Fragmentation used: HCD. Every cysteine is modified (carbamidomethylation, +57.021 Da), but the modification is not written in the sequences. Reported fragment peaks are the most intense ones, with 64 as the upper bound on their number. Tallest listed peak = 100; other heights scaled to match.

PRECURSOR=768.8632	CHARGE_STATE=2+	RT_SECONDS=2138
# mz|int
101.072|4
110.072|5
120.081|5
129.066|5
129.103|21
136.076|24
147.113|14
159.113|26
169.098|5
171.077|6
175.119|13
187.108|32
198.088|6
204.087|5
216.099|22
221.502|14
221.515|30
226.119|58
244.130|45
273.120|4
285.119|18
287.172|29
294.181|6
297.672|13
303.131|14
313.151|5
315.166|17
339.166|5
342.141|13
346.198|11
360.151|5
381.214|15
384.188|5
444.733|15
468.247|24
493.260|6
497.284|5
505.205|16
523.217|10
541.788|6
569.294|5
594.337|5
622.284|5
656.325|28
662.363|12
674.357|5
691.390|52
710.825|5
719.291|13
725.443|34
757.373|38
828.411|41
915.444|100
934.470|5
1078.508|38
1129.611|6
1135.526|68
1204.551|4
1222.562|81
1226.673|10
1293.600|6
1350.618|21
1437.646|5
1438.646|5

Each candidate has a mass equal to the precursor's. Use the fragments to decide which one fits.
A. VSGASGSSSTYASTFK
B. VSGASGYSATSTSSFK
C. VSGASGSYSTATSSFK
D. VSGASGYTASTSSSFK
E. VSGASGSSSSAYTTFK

VSGASGYSATSTSSFK (B).

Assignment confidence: 99%
Peak labels: 915.444 (y_9) | 1222.562 (y_12) | 1135.526 (y_11) | 226.119 (b_3-H2O) | 244.130 (b_3) | 828.411 (y_8) | 757.373 (y_7) | 1078.508 (y_10) | 187.108 (b_2) | 287.172 (a_4) | 656.325 (y_6) | 159.113 (a_2) | 136.076 (immonium Y) | 468.247 (y_4) | 216.099 (int. SGA) | 1350.618 (y_14) | 129.103 (y_1-H2O) | 315.166 (b_4) | 381.214 (y_3) | 303.131 (int. SGAS) | 147.113 (y_1) | 294.181 (y_2) | 1293.600 (y_13) | 198.088 (int. SGA-H2O) | 169.098 (b_2-H2O) | 1438.646 (y_15 13C) | 384.188 (b_5-H2O) | 569.294 (y_5) | 120.081 (immonium F) | 1437.646 (y_15) | 129.066 (int. GA) | 622.284 (b_7) | 1204.551 (y_12-H2O) | 101.072 (int. GA-CO) | 273.120 (int. GASG)